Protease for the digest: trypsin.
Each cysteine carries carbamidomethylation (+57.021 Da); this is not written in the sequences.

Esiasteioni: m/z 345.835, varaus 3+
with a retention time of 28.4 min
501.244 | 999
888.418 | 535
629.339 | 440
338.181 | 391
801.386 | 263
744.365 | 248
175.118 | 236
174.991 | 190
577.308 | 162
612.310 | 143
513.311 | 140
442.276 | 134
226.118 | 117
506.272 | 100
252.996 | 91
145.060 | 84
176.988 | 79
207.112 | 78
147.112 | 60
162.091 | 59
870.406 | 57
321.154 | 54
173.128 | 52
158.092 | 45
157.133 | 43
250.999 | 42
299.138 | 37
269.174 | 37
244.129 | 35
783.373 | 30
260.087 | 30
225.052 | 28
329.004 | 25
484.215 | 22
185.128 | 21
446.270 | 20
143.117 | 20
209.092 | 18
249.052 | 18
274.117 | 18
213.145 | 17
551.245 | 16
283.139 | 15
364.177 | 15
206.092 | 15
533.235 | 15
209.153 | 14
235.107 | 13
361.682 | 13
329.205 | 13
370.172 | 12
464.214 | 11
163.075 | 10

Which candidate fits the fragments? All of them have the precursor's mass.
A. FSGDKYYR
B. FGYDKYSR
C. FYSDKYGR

(A)
b and y ions matched in the spectrum: 8 for A, 2 for B and 3 for C.

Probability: 99%
Peak annotations:
145.060,SG internal
158.092,y1-NH3+
175.118,y1+
207.112,a2+
235.107,b2+
244.129,DK internal
260.087,SGD internal
274.117,b3-H2O+
321.154,y2-NH3+
338.181,y2+
464.214,GDKY internal
484.215,y3-NH3+
501.244,y3+
612.310,y4-NH3+
629.339,y4+
744.365,y5+
783.373,y6-H2O+
801.386,y6+
870.406,y7-H2O+
888.418,y7+